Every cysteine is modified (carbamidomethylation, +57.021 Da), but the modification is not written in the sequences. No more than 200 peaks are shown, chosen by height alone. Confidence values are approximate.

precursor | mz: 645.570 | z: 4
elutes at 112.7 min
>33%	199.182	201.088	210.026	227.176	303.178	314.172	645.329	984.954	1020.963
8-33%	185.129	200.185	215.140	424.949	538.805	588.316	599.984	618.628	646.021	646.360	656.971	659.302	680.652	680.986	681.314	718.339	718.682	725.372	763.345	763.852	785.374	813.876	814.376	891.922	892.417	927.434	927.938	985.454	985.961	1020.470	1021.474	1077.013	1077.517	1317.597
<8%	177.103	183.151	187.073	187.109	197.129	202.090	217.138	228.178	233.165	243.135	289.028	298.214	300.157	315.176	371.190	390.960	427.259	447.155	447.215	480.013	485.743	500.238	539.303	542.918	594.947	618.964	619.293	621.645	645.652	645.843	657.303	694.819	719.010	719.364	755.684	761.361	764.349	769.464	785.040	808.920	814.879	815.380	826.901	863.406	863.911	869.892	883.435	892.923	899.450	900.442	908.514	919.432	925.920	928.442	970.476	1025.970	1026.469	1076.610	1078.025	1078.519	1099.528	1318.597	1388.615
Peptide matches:
1. LLAELADAGVTHASMEASSHGLDQR, probability 99%
PTMs: none | Matched intensity: 74% | Measured neutral mass: 2578.251 Da | Residues the ladder does not order: S14-M15, G21-D23, Q24-R25
What each peak is: int LA = 185.129 | int AD = 187.073 | a2 = 199.182 | a2 isotope = 200.185 | int AE = 201.088 | int AE isotope = 202.090 | int EL-CO = 215.140 | b2 = 227.176 | b2 isotope = 228.178 | int EL = 243.135 | b3 = 298.214 | int LAD = 300.157 | y2 = 303.178 | int LAE = 314.172 | int LAE isotope = 315.176 | b4 = 427.259 | y9^2 = 485.743 | y15^3 = 542.918 | y5 = 588.316 | y17^3 = 594.947 | y18^3 = 618.628 | y18^3 isotope = 618.964 | y18^3 2nd isotope = 619.293 | y19^3 = 656.971 | y19^3 isotope = 657.303 | y12^2 = 659.302 | y20^3 = 680.652 | y20^3 isotope = 680.986 | y13^2 = 694.819 | y21^3 = 718.339 | y6 = 725.372 | y22^3 = 761.361 | y14^2 = 763.345 | y14^2 isotope = 763.852 | y14^2 2nd isotope = 764.349 | y23^3 = 785.040 | y23^3 isotope = 785.374 | y15^2 = 813.876 | y15^2 isotope = 814.376 | y15^2 2nd isotope = 814.879 | y15^2 3rd isotope = 815.380 | y16^2 = 863.406 | y16^2 isotope = 863.911 | y17^2 = 891.922 | y17^2 isotope = 892.417 | y17^2 2nd isotope = 892.923 | y8 = 899.450 | y18^2 = 927.434 | y18^2 isotope = 927.938 | y18^2 2nd isotope = 928.442 | y9 = 970.476 | y19^2 = 984.954 | y19^2 isotope = 985.454 | y19^2 2nd isotope = 985.961 | y20^2 = 1020.470 | y20^2 isotope = 1020.963 | y21^2 = 1077.013 | y21^2 isotope = 1077.517 | y21^2 2nd isotope = 1078.025 | y21^2 3rd isotope = 1078.519 | y10 = 1099.528 | y12 = 1317.597 | y12 isotope = 1318.597 | y13 = 1388.615

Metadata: Enzymatic digestion was performed using trypsin. Acquisition instrument: Q Exactive.